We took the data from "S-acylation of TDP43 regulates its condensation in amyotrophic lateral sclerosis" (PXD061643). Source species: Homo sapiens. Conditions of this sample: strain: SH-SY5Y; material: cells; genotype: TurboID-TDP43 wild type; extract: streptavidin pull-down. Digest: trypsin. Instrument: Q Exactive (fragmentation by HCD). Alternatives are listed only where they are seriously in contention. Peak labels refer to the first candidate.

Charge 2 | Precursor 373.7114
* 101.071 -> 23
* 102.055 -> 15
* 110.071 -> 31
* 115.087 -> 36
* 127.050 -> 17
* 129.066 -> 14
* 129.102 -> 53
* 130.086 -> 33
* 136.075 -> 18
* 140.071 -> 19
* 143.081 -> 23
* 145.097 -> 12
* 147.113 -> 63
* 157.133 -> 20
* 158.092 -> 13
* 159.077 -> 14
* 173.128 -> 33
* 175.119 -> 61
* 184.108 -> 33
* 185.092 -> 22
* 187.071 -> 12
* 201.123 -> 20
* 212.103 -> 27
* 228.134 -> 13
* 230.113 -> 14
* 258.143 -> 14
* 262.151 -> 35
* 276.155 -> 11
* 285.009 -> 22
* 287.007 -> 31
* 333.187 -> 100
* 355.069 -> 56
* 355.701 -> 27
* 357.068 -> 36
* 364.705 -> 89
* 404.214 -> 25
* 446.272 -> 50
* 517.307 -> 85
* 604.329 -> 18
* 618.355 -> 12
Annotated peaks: {"a1": 101.07, "y1-NH3": 158.09, "int(AS)": 159.08, "y1": 175.12, "b2-H2O": 212.10, "b2": 230.11, "y2": 262.15, "y3": 333.19, "precursor-H2O^2+": 364.71, "y4": 446.27, "y5": 517.31, "y6": 618.36}
ID: QTALASR
Estimated probability: 0.99
Modified residues: none; Molecular formula: C30H55N11O11; Theoretical neutral mass: 745.4083 Da; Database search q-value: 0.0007; Measured neutral mass: 745.408 Da